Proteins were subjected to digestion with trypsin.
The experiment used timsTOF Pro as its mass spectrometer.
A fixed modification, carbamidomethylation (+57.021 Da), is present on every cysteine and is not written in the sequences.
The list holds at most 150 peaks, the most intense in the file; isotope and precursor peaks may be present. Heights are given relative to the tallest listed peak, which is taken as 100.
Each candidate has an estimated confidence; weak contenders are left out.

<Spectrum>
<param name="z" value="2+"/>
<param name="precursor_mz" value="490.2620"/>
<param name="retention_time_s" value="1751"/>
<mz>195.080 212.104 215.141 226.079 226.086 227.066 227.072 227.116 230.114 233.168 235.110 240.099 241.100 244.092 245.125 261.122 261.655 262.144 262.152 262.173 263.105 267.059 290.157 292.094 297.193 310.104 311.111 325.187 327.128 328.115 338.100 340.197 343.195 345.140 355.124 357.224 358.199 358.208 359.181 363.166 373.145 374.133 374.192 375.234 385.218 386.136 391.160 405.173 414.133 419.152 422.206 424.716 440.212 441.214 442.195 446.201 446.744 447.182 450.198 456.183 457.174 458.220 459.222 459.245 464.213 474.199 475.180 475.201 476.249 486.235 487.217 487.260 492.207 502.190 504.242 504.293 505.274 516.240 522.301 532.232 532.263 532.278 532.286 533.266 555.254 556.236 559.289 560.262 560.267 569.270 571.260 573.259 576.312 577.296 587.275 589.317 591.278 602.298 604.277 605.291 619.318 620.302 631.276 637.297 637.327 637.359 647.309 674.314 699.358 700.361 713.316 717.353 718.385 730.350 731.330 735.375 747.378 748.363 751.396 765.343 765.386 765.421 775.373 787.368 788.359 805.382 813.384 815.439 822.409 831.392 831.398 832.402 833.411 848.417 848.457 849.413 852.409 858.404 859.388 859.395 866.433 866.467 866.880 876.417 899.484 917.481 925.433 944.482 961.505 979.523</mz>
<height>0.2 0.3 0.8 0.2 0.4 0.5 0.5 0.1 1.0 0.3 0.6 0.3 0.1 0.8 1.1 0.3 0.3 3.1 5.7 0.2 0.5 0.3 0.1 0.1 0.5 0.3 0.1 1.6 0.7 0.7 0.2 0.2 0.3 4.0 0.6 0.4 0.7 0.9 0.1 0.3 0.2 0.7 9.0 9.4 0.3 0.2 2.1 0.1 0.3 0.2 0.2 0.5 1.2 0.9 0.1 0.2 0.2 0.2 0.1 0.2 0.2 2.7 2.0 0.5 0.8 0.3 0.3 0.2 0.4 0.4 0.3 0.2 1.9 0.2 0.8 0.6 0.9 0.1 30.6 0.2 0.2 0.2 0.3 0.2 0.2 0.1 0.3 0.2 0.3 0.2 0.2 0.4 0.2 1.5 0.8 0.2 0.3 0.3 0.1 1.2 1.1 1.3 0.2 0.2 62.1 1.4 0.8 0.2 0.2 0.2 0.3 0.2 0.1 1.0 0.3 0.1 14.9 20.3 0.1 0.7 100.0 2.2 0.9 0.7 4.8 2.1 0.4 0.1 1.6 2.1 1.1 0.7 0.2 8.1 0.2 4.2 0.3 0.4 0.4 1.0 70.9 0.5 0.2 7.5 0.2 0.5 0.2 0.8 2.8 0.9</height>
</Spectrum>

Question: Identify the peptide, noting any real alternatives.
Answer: ITQDFISR - 0.99

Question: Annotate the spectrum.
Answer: 212.104 -> int(TQ-H2O) | 215.141 -> b2 | 230.114 -> int(TQ) | 244.092 -> int(QD) | 245.125 -> y2-NH3 | 261.655 -> y4++ | 262.152 -> y2 | 325.187 -> b3-H2O | 327.128 -> int(TQD-H2O) | 343.195 -> b3 | 345.140 -> int(TQD) | 357.224 -> y3-H2O | 358.208 -> y3-NH3 | 374.192 -> y6-H2O++ | 375.234 -> y3 | 391.160 -> int(QDF) | 424.716 -> y7-H2O++ | 440.212 -> b4-H2O | 458.220 -> b4 | 492.207 -> int(TQDF) | 504.242 -> int(QDFI) | 504.293 -> y4-H2O | 505.274 -> y4-NH3 | 522.301 -> y4 | 577.296 -> a5 | 587.275 -> b5-H2O | 605.291 -> b5 | 619.318 -> y5-H2O | 620.302 -> y5-NH3 | 637.327 -> y5 | 747.378 -> y6-H2O | 748.363 -> y6-NH3 | 765.386 -> y6 | 848.417 -> y7-H2O | 849.413 -> y7-H2O isotope | 866.433 -> y7 | 979.523 -> p